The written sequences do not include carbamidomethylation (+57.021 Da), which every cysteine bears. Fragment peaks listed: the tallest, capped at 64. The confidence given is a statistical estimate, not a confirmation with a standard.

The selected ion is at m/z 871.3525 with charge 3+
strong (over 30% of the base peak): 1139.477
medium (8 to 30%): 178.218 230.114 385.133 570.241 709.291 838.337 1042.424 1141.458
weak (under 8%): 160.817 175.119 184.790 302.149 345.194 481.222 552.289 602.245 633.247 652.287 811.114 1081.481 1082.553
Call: QTGDFTFECNCLPGFEGSTCER
Reliability: 90%
Also possible: none in contention
Modifications: only the fixed ones
Monoisotopic mass: 2611.0414 Da
Mass error: -2.2 ppm
Intensity explained: 69%
Bond coverage: 6 of 21
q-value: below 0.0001
Taxon: Homo sapiens
Neutral mass: 2611.036 Da
Residues the ladder does not order: Q1-T2, G3-L12, G14-F15, G17-E21
Peak labels:
1139.477,y10
709.291,y6
838.337,y7
230.114,b2
1042.424,y9
570.241,y10^2
385.133,b4-NH3
633.247,b6-NH3
175.119,y1
302.149,int. PGF

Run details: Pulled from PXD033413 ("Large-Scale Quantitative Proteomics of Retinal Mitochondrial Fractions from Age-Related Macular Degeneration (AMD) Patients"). The analysed material came from Homo sapiens. Experimental condition: material: retinal pigment epithelium, organelle-enriched fraction; clinical group: early AMD (Minnesota Grading System stage 2). The enzyme used for digestion was trypsin. Which instrument? Orbitrap Fusion Lumos.